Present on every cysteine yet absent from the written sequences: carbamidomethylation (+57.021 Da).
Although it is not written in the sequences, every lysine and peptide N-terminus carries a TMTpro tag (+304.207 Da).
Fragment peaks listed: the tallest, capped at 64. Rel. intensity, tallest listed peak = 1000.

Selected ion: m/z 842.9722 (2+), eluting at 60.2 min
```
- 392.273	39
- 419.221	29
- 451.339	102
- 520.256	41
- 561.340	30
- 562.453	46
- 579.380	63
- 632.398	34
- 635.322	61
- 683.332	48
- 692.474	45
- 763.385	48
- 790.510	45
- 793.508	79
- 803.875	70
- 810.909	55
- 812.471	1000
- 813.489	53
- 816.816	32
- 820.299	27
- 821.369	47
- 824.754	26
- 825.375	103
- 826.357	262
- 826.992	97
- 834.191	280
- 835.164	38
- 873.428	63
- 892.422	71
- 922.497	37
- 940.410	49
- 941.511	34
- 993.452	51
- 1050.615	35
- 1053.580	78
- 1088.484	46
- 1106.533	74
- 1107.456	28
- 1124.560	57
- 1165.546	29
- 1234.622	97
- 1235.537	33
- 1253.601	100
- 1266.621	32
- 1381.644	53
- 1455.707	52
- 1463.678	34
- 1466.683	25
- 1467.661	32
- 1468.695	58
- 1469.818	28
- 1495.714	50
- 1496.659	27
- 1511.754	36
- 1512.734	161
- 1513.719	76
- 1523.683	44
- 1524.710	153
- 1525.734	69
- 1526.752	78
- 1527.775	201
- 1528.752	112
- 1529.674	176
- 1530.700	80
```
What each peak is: 579.380 (y2 +QK); 692.474 (y3 +L); 793.508 (y4 +T); 1050.615 (y6 +QE); 635.322 (b3 +NSE); 763.385 (b4 +Q); 892.422 (b5 +E); 993.452 (b6 +T); 1106.533 (b7 +L); 1234.622 (b8 +Q)
Putative IDs:
#1 NSEQETLQK	90%
PTMs: only the fixed ones
Monoisotopic mass: 1683.9289 Da
Error: +0.6 ppm
Cleavages seen: 6 of 8
Protein match: NBAS subunit of NRZ tethering complex (NBAS, A2RRP1)
Position in protein: 1978-1986
Measured neutral mass: 1683.930 Da

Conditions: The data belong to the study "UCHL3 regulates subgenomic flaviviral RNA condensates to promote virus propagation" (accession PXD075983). Species sampled: Homo sapiens. Conditions of this sample: strain: HEK293; material: streptavidin pulldown of cell lysate; extract: biotinylated proteins (BASU proximity labelling, streptavidin enrichment); mixed conditions: ZIKV sfRNA-BoxB or control RNA motif, Zika virus or mock infection. Protein digestion was performed with trypsin. Data were collected with CID fragmentation on Q Exactive HF.